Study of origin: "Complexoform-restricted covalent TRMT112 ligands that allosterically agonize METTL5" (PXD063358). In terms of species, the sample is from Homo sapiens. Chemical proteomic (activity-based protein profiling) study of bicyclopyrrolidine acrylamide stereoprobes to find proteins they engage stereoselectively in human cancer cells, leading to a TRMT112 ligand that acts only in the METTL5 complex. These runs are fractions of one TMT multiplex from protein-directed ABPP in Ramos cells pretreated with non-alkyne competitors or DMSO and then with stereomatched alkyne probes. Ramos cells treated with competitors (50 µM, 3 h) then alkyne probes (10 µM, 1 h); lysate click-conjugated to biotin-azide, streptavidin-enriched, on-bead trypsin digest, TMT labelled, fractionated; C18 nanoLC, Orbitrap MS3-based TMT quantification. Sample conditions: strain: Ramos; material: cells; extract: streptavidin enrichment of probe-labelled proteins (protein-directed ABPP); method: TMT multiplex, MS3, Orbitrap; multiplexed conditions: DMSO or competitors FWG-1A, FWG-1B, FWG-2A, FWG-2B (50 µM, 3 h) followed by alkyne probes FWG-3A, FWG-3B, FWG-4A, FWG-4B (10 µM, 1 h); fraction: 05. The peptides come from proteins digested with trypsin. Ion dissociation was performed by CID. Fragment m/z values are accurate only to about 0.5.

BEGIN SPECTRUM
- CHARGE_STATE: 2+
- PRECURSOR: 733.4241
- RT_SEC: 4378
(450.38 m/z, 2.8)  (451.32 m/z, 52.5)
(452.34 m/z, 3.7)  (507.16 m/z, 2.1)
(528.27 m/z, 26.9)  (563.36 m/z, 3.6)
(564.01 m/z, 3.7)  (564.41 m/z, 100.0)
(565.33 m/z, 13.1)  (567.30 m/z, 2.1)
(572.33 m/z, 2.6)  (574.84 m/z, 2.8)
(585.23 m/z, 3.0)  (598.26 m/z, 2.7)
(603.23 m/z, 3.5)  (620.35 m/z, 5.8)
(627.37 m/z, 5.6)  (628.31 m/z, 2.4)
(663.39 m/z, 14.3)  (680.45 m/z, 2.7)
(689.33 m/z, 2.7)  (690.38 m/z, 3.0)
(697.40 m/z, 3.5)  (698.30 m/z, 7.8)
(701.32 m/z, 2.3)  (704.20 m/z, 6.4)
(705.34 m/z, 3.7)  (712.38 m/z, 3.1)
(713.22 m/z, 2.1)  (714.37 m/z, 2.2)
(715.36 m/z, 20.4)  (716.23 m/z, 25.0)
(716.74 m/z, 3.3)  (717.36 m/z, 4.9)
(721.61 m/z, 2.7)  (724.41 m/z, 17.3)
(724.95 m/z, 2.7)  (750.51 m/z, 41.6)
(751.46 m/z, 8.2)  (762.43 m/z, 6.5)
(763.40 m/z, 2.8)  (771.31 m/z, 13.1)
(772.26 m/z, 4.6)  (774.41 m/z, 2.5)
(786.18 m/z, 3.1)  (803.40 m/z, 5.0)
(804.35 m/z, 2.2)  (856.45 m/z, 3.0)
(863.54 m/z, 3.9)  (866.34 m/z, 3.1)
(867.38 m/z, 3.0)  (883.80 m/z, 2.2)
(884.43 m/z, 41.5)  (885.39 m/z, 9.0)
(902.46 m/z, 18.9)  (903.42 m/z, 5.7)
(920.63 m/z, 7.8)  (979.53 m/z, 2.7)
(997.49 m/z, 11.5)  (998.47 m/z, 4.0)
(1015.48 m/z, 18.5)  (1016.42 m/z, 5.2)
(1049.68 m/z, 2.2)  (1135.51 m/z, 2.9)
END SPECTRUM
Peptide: SSLEEGISVLK(+304.21)
Est. probability: 0.99
Competing matches: none found
PTMs: a TMTpro tag on K11
Chemical formula: C58[13C]7H113N13[15N]2O22
Calculated monoisotopic mass: 1464.8360 Da
Error: -1.6 ppm
Organism: Homo sapiens
What each peak is: 564.41 = y2+, 451.32 = y1+, 750.51 = y4+, 884.43 = b9-H2O+, 528.27 = b5-H2O+, 716.23 = b7+, 902.46 = b9+, 1015.48 = b10+, 724.41 = parent-H2O++, 663.39 = y3+, 565.33 = y2+ 13C, 997.49 = b10-H2O+, 885.39 = b9-H2O+ 13C, 751.46 = y4+ 13C, 698.30 = b7-H2O+, 920.63 = y6+, 903.42 = b9+ 13C, 1016.42 = b10+ 13C, 803.40 = b8+, 998.47 = b10-H2O+ 13C, 863.54 = y5+, 452.34 = y1+ 13C, 603.23 = b6+, 585.23 = b6-H2O+, 804.35 = b8+ 13C, 1049.68 = y7+